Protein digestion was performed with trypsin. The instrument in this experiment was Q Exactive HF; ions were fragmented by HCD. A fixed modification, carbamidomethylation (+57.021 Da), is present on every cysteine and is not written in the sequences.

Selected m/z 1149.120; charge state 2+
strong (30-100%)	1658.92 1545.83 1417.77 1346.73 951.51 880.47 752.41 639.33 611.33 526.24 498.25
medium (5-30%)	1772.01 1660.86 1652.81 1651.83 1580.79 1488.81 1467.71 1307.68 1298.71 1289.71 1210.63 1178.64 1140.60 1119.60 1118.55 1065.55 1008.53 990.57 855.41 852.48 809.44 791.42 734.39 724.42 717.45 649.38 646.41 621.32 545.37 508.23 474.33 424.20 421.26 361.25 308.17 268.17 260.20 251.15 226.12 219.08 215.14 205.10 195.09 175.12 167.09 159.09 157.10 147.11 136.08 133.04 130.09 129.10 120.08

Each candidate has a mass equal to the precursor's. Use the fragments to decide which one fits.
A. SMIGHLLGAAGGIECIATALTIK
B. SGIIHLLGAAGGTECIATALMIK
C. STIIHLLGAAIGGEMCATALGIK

Which one? A, SMIGHLLGAAGGIECIATALTIK. Matched b and y ion counts: 30 for A, 4 for B and 2 for C.

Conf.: very high
Annotated peaks: 129.10 -> y1-H2O, 130.09 -> y1-NH3, 133.04 -> C(cam) immonium, 147.11 -> y1, 167.09 -> int(GH-CO), 195.09 -> int(GH), 215.14 -> int(LT), 219.08 -> b2, 251.15 -> int(HL), 260.20 -> y2, 308.17 -> int(IGH), 361.25 -> y3, 421.26 -> int(IGHL), 474.33 -> y4, 498.25 -> a5, 508.23 -> b5-H2O, 526.24 -> b5, 545.37 -> y5, 611.33 -> a6, 621.32 -> b6-H2O, 639.33 -> b6, 646.41 -> y6, 717.45 -> y7, 724.42 -> a7, 752.41 -> b7, 791.42 -> b8-H2O, 809.44 -> b8, 852.48 -> a9, 880.47 -> b9, 951.51 -> b10, 990.57 -> y9, 1008.53 -> b11, 1065.55 -> b12, 1119.60 -> y10, 1140.60 -> precursor-NH3^2+, 1178.64 -> b13, 1289.71 -> y12, 1307.68 -> b14, 1346.73 -> y13, 1417.77 -> y14, 1467.71 -> b15, 1488.81 -> y15, 1545.83 -> y16, 1580.79 -> b16, 1651.83 -> b17, 1658.92 -> y17, 1772.01 -> y18